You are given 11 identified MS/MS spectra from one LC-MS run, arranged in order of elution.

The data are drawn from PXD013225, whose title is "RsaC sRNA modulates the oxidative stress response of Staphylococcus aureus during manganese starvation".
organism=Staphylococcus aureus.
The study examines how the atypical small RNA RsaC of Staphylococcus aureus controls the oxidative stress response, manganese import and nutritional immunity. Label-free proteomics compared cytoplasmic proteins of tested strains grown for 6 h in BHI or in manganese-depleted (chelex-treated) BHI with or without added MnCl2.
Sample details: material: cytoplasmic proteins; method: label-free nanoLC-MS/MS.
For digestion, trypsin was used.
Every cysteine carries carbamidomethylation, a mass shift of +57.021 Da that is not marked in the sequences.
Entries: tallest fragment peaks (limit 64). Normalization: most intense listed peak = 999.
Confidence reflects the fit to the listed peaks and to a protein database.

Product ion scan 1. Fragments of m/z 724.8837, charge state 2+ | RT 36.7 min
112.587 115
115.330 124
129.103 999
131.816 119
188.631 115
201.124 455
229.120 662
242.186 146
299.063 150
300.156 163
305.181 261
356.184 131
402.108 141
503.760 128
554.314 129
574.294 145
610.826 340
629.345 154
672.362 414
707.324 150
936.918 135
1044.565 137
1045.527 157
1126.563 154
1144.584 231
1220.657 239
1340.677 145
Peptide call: VEATESKGTQLKAS - 90%
Explained peaks: 201.12 (a2); 229.12 (b2); 242.19 (internal LK); 300.16 (b3); 305.18 (y3); 610.83 (y12^2); 672.36 (b13^2); 1126.56 (b11-H2O); 1144.58 (b11); 1220.66 (y12)

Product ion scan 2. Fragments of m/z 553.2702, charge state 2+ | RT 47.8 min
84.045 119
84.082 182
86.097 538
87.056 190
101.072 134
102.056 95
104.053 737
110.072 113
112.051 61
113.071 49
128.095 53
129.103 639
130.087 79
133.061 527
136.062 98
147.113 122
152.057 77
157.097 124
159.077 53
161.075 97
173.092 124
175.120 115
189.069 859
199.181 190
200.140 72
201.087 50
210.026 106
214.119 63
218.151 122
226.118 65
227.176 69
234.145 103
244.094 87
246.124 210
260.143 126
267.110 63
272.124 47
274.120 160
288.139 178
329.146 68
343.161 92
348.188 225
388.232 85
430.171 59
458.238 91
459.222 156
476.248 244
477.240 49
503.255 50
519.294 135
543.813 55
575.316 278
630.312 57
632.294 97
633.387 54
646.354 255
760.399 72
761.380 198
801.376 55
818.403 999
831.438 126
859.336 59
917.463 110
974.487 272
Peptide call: MGDRARPM(ox)R - 85% / M(ox)GDRARPMR - 5%
Source protein: Two-component sensor histidine kinase (CV021_00225, A0A7Z1SG14)
Protein's organism: Staphylococcus aureus
Explained peaks, taking the likeliest candidate: 104.05 (imm(M)); 161.08 (a2); 175.12 (y1); 189.07 (b2); 575.32 (y4); 646.35 (y5); 917.46 (y7); 974.49 (y8)

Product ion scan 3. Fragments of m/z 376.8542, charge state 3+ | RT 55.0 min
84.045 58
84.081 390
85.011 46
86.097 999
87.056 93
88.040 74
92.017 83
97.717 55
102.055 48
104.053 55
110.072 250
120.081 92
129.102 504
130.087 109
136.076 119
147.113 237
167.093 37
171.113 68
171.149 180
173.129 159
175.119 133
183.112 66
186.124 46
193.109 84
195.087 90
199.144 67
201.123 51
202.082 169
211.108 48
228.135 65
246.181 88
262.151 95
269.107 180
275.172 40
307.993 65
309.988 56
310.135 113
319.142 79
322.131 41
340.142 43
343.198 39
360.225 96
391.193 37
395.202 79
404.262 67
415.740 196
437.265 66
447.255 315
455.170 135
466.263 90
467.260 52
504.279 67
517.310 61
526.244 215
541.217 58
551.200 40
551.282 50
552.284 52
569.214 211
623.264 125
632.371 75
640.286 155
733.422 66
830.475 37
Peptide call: HMADNISNVK - 99%
Source protein: 3-hexulose-6-phosphate synthase (SAV0570, Q99W39)
Protein's organism: Staphylococcus aureus
Explained peaks: 84.08 (imm(K-NH3)); 86.10 (imm(L/I)); 87.06 (imm(N)); 88.04 (imm(D)); 104.05 (imm(M)); 110.07 (imm(H)); 129.10 (y1-H2O); 130.09 (y1-NH3); 147.11 (y1); 246.18 (y2); 269.11 (b2); 322.13 (b3-H2O); 340.14 (b3); 343.20 (y3-NH3); 360.23 (y3); 447.26 (y4); 455.17 (b4); 541.22 (a5); 551.20 (b5-H2O); 569.21 (b5)

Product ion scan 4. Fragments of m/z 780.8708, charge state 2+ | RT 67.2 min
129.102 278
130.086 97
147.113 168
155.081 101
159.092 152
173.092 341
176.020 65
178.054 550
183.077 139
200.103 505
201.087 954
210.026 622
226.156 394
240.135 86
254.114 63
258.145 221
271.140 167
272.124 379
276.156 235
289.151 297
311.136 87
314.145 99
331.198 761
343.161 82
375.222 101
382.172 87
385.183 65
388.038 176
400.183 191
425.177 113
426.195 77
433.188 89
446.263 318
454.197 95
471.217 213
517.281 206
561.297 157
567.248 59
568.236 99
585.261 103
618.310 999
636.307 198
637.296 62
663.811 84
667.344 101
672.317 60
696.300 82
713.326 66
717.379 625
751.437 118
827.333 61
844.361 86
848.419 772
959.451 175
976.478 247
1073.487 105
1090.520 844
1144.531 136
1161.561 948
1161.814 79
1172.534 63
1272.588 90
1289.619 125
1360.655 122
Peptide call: AEAQANQMVGDAVEK - 99%
Explained peaks: 129.10 (y1-H2O); 130.09 (y1-NH3); 147.11 (y1); 173.09 (a2); 183.08 (b2-H2O); 200.10 (internal AQ); 201.09 (b2); 254.11 (b3-H2O); 258.15 (y2-H2O); 271.14 (internal AQA); 272.12 (b3); 276.16 (y2); 314.15 (internal QAN); 343.16 (internal VGDA); 375.22 (y3); 382.17 (b4-H2O); 385.18 (internal AQAN); 400.18 (b4); 446.26 (y4); 454.20 (b5-NH3); 471.22 (b5); 567.25 (b6-H2O); 568.24 (b6-NH3); 585.26 (b6); 618.31 (y6); 636.31 (y12-H2O^2); 672.32 (y13-NH3^2); 696.30 (b7-NH3); 713.33 (b7); 717.38 (y7); 827.33 (b8-NH3); 844.36 (b8); 848.42 (y8); 959.45 (y9-NH3); 976.48 (y9); 1073.49 (y10-NH3); 1090.52 (y10); 1144.53 (y11-NH3); 1161.56 (y11); 1272.59 (y12-NH3); 1289.62 (y12); 1360.66 (y13)

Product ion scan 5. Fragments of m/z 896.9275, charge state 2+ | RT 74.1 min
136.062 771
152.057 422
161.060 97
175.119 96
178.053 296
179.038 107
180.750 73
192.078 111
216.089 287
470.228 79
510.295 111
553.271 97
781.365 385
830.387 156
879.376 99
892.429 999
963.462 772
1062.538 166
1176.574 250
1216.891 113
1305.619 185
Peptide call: ASDTLENVAPNQSYQR - 90%
Explained peaks: 175.12 (y1); 470.23 (b5-H2O); 553.27 (y4); 830.39 (b8); 892.43 (y7); 963.46 (y8); 1062.54 (y9); 1176.57 (y10); 1305.62 (y11)

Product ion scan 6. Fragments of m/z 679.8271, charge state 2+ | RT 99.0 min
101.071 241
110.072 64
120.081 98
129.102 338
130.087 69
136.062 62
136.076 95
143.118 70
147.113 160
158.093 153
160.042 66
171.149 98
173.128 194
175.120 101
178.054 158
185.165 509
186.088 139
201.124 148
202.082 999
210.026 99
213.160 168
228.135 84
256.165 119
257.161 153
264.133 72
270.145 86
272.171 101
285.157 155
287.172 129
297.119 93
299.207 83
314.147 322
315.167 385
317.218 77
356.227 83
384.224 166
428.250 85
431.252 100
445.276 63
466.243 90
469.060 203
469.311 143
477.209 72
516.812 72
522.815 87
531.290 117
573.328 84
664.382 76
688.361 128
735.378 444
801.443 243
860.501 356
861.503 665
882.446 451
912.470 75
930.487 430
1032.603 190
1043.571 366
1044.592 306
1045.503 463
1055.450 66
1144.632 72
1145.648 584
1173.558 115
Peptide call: NAQYFGFTGTPR - 99%
Source protein: Type I restriction enzyme SauMu50ORF195P endonuclease subunit (hsdR, Q99X26)
Protein's organism: Staphylococcus aureus
Explained peaks: 101.07 (imm(Q)); 120.08 (imm(F)); 136.08 (imm(Y)); 158.09 (a2); 175.12 (y1); 186.09 (b2); 272.17 (y2); 297.12 (b3-NH3); 314.15 (b3); 477.21 (b4); 531.29 (y5); 735.38 (y7); 882.45 (y8); 1045.50 (y9); 1173.56 (y10)
Probable co-eluting peptide: SNILELNEQGIK, 2+, precursor 679.37. Ions: 147.11 (y1); 202.08 (b2); 315.17 (b3); 317.22 (y3); 428.25 (b4); 445.28 (y4); 688.36 (y6); 801.44 (y7); 930.49 (y8); 1043.57 (y9)

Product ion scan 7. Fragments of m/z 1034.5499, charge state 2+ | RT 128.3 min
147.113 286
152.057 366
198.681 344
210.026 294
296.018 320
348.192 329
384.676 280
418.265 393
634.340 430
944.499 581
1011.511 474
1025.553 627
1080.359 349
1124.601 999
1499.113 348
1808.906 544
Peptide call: LGPEEITRDIPNVSESALK - 90%
Source protein: DNA-directed RNA polymerase subunit beta (rpoB, Q932F8)
Protein's organism: Staphylococcus aureus
Explained peaks: 147.11 (y1); 418.27 (y4); 634.34 (y6); 944.50 (y9); 1011.51 (b9); 1025.55 (precursor-H2O^2); 1124.60 (b10); 1808.91 (b17)

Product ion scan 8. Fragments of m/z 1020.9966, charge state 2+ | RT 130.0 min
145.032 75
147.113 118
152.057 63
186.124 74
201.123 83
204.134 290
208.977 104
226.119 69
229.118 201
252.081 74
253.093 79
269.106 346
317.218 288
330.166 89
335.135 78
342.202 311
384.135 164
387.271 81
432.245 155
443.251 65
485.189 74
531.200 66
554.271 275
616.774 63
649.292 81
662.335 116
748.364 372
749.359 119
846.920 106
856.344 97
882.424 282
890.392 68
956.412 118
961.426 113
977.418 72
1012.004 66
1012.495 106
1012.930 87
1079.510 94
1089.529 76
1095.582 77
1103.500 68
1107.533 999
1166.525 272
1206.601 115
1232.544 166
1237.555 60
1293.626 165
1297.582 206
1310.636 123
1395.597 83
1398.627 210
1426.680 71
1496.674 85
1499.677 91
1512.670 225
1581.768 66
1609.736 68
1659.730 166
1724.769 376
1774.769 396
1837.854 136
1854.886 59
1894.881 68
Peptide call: SFREEVPEEEYTIDIGK - 99%
Explained peaks: 147.11 (y1); 186.12 (y2-H2O); 204.13 (y2); 317.22 (y3); 330.17 (internal TID); 342.20 (internal IDI); 432.25 (y4); 443.25 (internal TIDI); 485.19 (internal PEEE); 616.77 (b10^2); 649.29 (b5); 748.36 (b6); 1103.50 (b9); 1232.54 (b10); 1293.63 (y11); 1395.60 (b11); 1496.67 (b12); 1609.74 (b13); 1724.77 (b14); 1837.85 (b15); 1894.88 (b16)
Probable co-eluting peptide: MHDFNTMSTEMSEDVIR, 2+, precursor 1021.94. Ions: 269.11 (b2); 384.14 (b3); 387.27 (y3); 531.20 (b4); 1079.51 (y9); 1297.58 (y11); 1398.63 (y12); 1512.67 (y13); 1659.73 (y14); 1774.77 (y15)

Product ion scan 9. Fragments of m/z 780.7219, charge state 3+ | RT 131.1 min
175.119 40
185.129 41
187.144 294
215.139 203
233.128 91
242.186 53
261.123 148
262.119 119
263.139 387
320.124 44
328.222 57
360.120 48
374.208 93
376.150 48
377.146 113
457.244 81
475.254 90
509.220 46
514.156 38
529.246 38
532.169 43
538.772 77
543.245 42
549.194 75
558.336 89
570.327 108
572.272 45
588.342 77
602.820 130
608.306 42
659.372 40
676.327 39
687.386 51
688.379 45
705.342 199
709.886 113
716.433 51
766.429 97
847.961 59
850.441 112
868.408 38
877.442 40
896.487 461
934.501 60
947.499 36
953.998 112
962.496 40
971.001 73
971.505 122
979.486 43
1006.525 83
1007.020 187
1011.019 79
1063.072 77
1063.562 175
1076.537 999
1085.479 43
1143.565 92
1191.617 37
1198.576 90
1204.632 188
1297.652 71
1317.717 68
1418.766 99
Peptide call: GDFNDPYITLKPEYEAAQIR - 99%
Explained peaks: 175.12 (y1); 187.14 (internal IT-CO); 215.14 (internal IT); 233.13 (internal PY-CO); 242.19 (internal LK); 261.12 (internal PY); 262.12 (internal FN); 320.12 (b3); 328.22 (internal ITL); 374.21 (internal PYI); 376.15 (internal DPY); 377.15 (internal DFN); 475.25 (internal PYIT); 532.17 (b5-NH3); 538.77 (y9^2); 549.19 (b5); 558.34 (y5); 588.34 (internal PYITL); 602.82 (y10^2); 709.89 (y12^2); 716.43 (internal PYITLK); 766.43 (y13^2); 847.96 (y14^2); 850.44 (y7); 896.49 (y15^2); 954.00 (y16^2); 979.49 (y8); 1011.02 (y17^2); 1076.54 (y9); 1204.63 (y10); 1317.72 (y11); 1418.77 (y12)

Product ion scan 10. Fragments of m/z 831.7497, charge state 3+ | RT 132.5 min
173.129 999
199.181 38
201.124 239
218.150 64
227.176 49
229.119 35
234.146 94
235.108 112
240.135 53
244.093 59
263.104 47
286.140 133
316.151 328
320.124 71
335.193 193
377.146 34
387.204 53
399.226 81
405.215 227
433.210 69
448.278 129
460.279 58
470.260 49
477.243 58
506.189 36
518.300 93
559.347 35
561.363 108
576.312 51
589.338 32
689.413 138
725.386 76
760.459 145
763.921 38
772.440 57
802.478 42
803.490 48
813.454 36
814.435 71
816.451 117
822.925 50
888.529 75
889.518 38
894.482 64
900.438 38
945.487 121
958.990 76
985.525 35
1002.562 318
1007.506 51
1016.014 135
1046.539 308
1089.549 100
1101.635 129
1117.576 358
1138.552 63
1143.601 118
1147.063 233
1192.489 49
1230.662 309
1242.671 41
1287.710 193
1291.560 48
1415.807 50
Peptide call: SIDFNEEDQKWVNQAQLLTSK - 99%
Explained peaks: 173.13 (a2); 199.18 (internal LL-CO); 201.12 (b2); 227.18 (internal LL); 229.12 (internal ID); 234.15 (y2); 235.11 (internal DF-CO); 244.09 (internal NE); 263.10 (internal DF); 316.15 (b3); 335.19 (y3); 377.15 (internal DFN); 448.28 (y4); 506.19 (internal DFNE); 561.36 (y5); 760.46 (y7); 763.92 (y13-NH3^2); 772.44 (y13^2); 958.99 (y16^2); 1002.56 (y9); 1007.51 (y17-NH3^2); 1016.01 (y17^2); 1089.55 (y18^2); 1101.64 (y10); 1138.55 (y19-NH3^2); 1147.06 (y19^2); 1287.71 (y11); 1415.81 (y12)

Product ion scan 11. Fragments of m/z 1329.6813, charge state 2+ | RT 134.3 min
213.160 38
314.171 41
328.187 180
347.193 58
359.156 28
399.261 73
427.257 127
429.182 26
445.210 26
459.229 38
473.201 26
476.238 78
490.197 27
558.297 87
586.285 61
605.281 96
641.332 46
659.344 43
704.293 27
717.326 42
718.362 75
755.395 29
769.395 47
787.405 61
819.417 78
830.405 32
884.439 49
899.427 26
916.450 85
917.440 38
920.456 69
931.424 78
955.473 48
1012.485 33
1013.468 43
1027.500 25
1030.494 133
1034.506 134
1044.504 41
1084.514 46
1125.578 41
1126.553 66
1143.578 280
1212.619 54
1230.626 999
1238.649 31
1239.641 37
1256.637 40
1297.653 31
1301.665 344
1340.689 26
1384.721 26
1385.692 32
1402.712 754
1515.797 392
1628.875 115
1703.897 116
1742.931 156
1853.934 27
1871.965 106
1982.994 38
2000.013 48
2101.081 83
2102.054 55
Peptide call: IVDVMTQENLITAPVNTTLEEAEK - 99%
Source protein: Inosine-5'-monophosphate dehydrogenase (guaB, P65169)
Protein's organism: Staphylococcus aureus
Explained peaks: 213.16 (b2); 314.17 (internal VDV); 328.19 (b3); 347.19 (y3); 359.16 (internal TQE); 399.26 (a4); 427.26 (b4); 445.21 (internal VDVM); 473.20 (internal TQEN); 476.24 (y4); 490.20 (internal MTQE); 558.30 (b5); 605.28 (y5); 641.33 (b6-H2O); 659.34 (b6); 718.36 (y6); 769.40 (b7-H2O); 787.41 (b7); 819.42 (y7); 899.43 (b8-NH3); 916.45 (b8); 920.46 (y8); 1012.49 (b9-H2O); 1013.47 (b9-NH3); 1030.49 (b9); 1034.51 (y9); 1125.58 (b10-H2O); 1126.55 (b10-NH3); 1143.58 (b10); 1212.62 (y11-H2O); 1230.63 (y11); 1238.65 (b11-H2O); 1239.64 (b11-NH3); 1301.67 (y12); 1340.69 (b12-NH3); 1385.69 (y13-NH3); 1402.71 (y13); 1515.80 (y14); 1628.88 (y15); 1742.93 (y16); 1871.97 (y17); 1982.99 (y18-NH3); 2000.01 (y18); 2101.08 (y19)